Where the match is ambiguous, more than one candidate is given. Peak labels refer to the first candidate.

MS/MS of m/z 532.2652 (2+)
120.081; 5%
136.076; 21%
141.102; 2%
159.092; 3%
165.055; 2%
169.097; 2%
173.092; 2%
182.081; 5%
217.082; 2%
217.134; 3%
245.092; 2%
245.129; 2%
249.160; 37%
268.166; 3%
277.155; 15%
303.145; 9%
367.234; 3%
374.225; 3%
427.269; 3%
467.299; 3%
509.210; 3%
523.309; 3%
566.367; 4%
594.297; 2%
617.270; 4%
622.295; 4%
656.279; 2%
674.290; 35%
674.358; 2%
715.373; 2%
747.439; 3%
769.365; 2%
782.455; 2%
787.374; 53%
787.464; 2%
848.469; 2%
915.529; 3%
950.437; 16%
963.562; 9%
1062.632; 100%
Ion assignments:
y2	303.15
y5	617.27
y6	674.29
y7	787.37
y8	950.44
b2	277.16
y6-H2O	656.28
y7-H2O	769.37
a2	249.16
imm. F	120.08
imm. Y	136.08
Top hit: IYIGGQEHF (prob. 98%)
Modifications: none
Elemental formula: C50H70N12O14
Intensity explained: 52%
Neutral mass: 1062.516 Da

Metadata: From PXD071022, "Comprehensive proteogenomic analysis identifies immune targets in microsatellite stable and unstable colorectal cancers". The specimen is from Homo sapiens. Sample details: material: primary tumor tissue (sigmoid colon); clinical group: colon adenocarcinoma; extract: HLA class I peptides (W6/32 immunoprecipitation). Prep note: protease digestion skipped. MS instrument: Orbitrap Ascend.